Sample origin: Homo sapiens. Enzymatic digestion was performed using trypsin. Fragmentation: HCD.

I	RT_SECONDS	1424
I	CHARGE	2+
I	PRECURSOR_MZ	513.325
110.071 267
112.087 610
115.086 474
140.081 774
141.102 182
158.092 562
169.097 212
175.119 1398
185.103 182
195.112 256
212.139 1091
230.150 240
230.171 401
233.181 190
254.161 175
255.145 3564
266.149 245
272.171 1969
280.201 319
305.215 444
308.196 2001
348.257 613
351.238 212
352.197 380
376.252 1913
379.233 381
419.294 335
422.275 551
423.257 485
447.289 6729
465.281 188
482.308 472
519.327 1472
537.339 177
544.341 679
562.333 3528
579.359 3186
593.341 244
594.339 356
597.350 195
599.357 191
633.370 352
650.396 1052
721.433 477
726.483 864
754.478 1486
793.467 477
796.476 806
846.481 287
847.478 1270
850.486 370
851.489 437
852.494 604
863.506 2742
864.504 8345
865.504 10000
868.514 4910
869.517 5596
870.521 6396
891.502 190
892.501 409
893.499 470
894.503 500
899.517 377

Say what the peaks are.
Imm-R-NH3 at 112.087 | y1-NH3 at 158.092 | y1 at 175.119 | y2-H2O at 254.161 | y2-NH3 at 255.145 | int APP at 266.149 | y2 at 272.171 | cleaved tag at 305.215 | int PPL at 308.196 | a1 at 348.257 | b1 at 376.252 | int APPL at 379.233 | a2 at 419.294 | b2 at 447.289 | y4-NH3 at 465.281 | y4 at 482.308 | b3 at 544.341 | y5-NH3 at 562.333 | y5 at 579.359 | y6-NH3 at 633.370 | y6 at 650.396 | a5 at 726.483 | b5 at 754.478

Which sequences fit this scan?
1. (+304.21)-AAPPLPR, probability 0.99